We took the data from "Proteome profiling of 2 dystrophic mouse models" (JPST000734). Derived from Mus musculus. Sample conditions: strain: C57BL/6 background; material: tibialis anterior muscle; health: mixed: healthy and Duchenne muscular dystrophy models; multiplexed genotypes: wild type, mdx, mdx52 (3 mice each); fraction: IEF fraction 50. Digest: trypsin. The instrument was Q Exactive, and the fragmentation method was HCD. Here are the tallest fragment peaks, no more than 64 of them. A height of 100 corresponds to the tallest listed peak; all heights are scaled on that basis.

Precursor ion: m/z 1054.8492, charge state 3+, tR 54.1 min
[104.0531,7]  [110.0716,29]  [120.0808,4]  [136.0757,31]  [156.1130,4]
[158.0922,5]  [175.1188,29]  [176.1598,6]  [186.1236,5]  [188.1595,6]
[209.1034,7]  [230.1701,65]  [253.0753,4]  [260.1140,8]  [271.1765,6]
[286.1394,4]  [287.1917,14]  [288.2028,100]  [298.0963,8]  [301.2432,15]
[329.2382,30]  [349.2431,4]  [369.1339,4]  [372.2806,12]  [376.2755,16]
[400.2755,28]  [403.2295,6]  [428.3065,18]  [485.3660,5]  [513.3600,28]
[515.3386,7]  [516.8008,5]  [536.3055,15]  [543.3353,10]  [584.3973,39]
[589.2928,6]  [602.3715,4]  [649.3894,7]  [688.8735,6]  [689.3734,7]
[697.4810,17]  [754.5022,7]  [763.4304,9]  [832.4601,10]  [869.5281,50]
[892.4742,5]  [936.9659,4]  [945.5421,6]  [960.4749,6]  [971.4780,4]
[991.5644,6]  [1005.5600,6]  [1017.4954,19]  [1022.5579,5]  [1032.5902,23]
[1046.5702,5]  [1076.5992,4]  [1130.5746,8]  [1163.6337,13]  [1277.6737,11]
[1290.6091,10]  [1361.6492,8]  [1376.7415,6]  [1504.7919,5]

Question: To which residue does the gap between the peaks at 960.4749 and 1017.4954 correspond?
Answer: A difference of 57.0205 is observed; it matches glycine (G), residue mass 57.0215.

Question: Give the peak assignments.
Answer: [(104.0531, "imm(M)"), (110.0716, "imm(H)"), (136.0757, "imm(Y)"), (158.0922, "y1-NH3"), (175.1188, "y1"), (209.1034, "int HA"), (230.1701, "whole tag"), (271.1765, "y2-NH3"), (286.1394, "int LGD"), (287.1917, "b1"), (288.2028, "y2"), (298.0963, "int C(cam)H"), (369.1339, "int C(cam)HA"), (372.2806, "a2"), (400.2755, "b2"), (403.2295, "y3"), (485.3660, "a3"), (513.3600, "b3"), (584.3973, "b4"), (589.2928, "y5"), (697.4810, "b5"), (754.5022, "b6"), (869.5281, "b7"), (936.9659, "b15²⁺"), (960.4749, "y9"), (1017.4954, "y10"), (1032.5902, "b8"), (1130.5746, "y11"), (1163.6337, "b9"), (1277.6737, "b10"), (1290.6091, "y12"), (1361.6492, "y13"), (1376.7415, "b11"), (1504.7919, "b12")]

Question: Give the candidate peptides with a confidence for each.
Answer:
- (tmt)-GLLALGDYMNVQC(cam)HAC(cam)IGGTNVGEDIR (confidence 99%)
Looks chimeric with: (tmt)-VVSSTELSALENIC(cam)K(tmt) (2+), giving y1 376.2755, b2 428.3065, b3 515.3386, y2 536.3055, b4 602.3715, y3 649.3894, y4 763.4304, b6 832.4601, y5 892.4742, b7 945.5421, y6 1005.5600, y7 1076.5992